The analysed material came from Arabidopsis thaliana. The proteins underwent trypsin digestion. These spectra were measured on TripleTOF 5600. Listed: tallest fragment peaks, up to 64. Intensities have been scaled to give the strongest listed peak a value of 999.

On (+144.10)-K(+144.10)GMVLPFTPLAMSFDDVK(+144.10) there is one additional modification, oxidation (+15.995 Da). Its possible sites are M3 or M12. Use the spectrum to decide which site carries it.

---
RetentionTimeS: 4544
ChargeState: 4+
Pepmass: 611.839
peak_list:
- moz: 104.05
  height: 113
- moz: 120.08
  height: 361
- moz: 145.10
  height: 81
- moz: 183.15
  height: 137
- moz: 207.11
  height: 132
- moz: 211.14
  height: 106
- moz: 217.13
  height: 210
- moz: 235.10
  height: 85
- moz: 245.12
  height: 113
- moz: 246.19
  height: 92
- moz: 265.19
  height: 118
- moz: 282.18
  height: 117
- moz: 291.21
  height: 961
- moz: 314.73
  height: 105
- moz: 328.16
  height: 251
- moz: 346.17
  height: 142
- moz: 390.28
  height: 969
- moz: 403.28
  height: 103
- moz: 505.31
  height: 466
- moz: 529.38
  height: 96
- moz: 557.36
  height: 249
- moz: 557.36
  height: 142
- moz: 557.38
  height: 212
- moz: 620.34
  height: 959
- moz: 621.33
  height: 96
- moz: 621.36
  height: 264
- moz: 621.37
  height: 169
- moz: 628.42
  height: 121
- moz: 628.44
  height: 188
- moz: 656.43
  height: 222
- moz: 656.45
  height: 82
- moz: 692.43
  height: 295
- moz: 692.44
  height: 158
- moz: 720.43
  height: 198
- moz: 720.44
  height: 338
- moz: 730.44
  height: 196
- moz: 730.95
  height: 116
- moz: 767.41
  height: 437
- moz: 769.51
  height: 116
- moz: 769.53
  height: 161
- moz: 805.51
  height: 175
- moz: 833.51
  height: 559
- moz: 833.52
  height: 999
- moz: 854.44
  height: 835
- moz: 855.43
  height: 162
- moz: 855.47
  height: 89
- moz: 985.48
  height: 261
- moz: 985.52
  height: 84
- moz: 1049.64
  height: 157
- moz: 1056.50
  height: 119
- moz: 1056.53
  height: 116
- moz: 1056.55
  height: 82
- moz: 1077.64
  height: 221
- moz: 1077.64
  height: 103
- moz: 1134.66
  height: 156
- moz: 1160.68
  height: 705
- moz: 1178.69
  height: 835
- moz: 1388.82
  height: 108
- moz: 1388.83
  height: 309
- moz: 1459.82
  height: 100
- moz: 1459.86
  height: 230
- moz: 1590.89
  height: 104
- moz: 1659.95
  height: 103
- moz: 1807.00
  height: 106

The modified site is M3, giving (+144.10)-K(+144.10)GM(+15.99)VLPFTPLAMSFDDVK(+144.10). A modification at M3 accounts for b3 at 621.36, b5 at 833.51 and b8 at 1178.69, whereas one at M12 does not.

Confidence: secure
Peak labels:
291.21: y1
390.28: y2
505.31: y3
620.34: y4
767.41: y5
854.44: y6
985.48: y7
1056.53: y8
621.36: b3
720.43: b4
833.51: b5
1077.64: b7
1178.69: b8
1388.82: b10
1459.86: b11
730.44: b11^2+
1590.89: b12
769.51: b5-64
1160.68: b8-18
1807.00: b14-18
692.44: a4
1049.64: a7
282.18: internal-PLA
346.17: internal-PFT